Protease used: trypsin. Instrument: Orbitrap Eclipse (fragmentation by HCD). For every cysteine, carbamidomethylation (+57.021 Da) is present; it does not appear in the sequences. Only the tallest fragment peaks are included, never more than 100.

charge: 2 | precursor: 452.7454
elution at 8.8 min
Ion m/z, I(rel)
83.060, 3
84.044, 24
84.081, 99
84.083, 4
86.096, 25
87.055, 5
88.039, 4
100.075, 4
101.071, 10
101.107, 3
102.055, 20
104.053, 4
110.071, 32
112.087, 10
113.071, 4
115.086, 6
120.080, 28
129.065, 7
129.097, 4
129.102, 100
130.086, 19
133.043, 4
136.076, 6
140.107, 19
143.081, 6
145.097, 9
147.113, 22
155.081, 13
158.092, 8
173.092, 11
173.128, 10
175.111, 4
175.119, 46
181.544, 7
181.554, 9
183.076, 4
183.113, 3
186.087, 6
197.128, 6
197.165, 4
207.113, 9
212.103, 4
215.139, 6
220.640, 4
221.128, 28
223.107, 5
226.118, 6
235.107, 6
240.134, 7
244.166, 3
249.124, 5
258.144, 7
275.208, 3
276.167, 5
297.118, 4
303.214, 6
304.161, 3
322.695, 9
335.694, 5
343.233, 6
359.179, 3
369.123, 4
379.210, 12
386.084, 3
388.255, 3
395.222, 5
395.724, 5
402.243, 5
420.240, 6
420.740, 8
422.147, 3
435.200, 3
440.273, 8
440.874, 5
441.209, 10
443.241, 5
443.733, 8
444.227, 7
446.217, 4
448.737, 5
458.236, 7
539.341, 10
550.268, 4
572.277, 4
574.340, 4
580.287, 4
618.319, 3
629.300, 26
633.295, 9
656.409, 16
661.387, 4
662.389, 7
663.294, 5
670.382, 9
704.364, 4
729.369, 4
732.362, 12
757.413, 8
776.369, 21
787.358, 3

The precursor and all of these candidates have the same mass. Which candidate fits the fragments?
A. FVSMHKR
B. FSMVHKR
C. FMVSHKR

B.

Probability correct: 99%
Identified fragments: y1 at 175.119, y2 at 303.214, y3 at 440.273, y4 at 539.341, y5 at 670.382, y5^2+ at 335.694, y6 at 757.413, y6^2+ at 379.210, b2 at 235.107, y1-NH3 at 158.092, a2 at 207.113, p-NH3^2+ at 444.227, K-NH3 immonium at 84.081, K immonium at 101.107, M immonium at 104.053, H immonium at 110.071, R-NH3 immonium at 112.087, F immonium at 120.080